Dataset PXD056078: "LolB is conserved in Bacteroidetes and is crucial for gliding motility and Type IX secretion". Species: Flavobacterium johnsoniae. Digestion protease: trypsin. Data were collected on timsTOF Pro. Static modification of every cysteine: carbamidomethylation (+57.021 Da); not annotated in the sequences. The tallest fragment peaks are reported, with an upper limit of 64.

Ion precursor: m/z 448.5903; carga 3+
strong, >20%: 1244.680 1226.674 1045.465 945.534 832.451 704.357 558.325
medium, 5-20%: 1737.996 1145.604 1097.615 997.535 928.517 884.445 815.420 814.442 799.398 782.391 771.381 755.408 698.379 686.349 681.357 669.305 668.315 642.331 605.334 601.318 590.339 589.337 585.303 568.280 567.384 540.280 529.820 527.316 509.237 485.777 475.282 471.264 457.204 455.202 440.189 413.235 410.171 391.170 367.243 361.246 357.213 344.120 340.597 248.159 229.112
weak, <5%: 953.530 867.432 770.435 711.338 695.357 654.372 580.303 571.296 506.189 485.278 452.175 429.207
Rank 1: VEGLIKDNNLTK, probability 99%
Modifications: none
Mass error: +2.6 ppm
Explained intensity: 58%
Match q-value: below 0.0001
From protein: Outer membrane protein assembly factor BamA (BKM63_09440, A0A1J7BTF1)
Position in protein: 151-162
Taxon: Flavobacterium johnsoniae
Measured neutral mass: 1342.749 Da
Peak assignments: 248.159: y2 +TK, 361.246: y3 +L, 475.282: y4 +N, 589.337: y5 +N, 704.357: y6 +D, 832.451: y7 +K, 945.534: y8 +I, 529.820: y9++ +L, 558.325: y10++ +G, 1244.680: y11 +E, 686.349: y6-H2O, 814.442: y7-H2O, 815.420: y7-NH3, 928.517: y8-NH3, 1097.615: y10-H2O, 1226.674: y11-H2O, 540.280: b10-NH3++, 344.120: int. DNN, 357.213: int. IKD, 457.204: int. DNNL